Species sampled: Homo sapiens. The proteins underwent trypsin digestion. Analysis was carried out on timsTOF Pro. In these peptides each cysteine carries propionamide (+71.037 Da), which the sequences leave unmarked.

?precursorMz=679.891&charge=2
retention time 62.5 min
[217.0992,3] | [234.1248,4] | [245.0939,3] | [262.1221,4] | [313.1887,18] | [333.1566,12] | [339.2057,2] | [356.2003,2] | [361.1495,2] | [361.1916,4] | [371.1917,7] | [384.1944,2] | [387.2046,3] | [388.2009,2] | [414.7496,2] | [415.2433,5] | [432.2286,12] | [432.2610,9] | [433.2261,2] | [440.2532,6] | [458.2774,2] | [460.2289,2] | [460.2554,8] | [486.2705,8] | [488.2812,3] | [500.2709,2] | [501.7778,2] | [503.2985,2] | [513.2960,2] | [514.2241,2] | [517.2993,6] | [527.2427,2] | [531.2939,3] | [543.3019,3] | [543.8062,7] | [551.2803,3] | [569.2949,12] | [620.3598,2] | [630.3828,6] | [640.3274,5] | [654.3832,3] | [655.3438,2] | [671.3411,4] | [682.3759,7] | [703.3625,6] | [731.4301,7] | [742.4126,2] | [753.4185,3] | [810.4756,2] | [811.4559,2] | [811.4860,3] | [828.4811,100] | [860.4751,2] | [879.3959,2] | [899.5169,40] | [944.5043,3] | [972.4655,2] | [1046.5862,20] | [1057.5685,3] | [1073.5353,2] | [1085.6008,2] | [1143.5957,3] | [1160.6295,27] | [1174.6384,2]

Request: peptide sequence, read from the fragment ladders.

Taking the precursor at m/z 679.891 with its charge of 2+, we get a neutral mass of 1357.767 Da.

In the y series, reading runs from the C-terminus and begins at water plus a proton (19.018):
y 517.2993: +498.2815 = an unassigned stretch
y 630.3828: +113.0835 = L/I
y 731.4301: +101.0473 = T
y 828.4811: +97.0510 = P
y 899.5169: +71.0358 = A
y 1046.5862: +147.0693 = F
y 1160.6295: +114.0433 = N
Last y ion to whole peptide (MH+): 198.15 = perhaps V + V

b ladder, starting at 1.007 for a proton, read from the N-terminus:
b 313.1887: +312.1814 = an unassigned stretch
b 460.2554: +147.0667 = F
b 531.2939: +71.0385 = A

Putting the steps together: {198.15}NFAPTL{498.2815}. This is not a full sequence. Each L may be isoleucine.

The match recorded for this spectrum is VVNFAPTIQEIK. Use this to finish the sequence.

198.15 Da is VV, whose residues add up to 198.137.
498.2815 Da is QEIK, whose residues add up to 498.280.
The whole peptide comes to 1357.761 Da, against 1357.767 measured.

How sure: confident, 99%
Labelled peaks:
517.2993,y4
630.3828,y5
731.4301,y6
828.4811,y7
414.7496,y7++
899.5169,y8
1046.5862,y9
1160.6295,y10
313.1887,b3
460.2554,b4
531.2939,b5
500.2709,y4-NH3
810.4756,y7-H2O
811.4559,y7-NH3
1143.5957,y10-NH3
432.2610,a4
503.2985,a5
333.1566,internal NFA
371.1917,internal IQE
440.2532,internal PTIQ
569.2949,internal PTIQE
682.3759,internal PTIQEI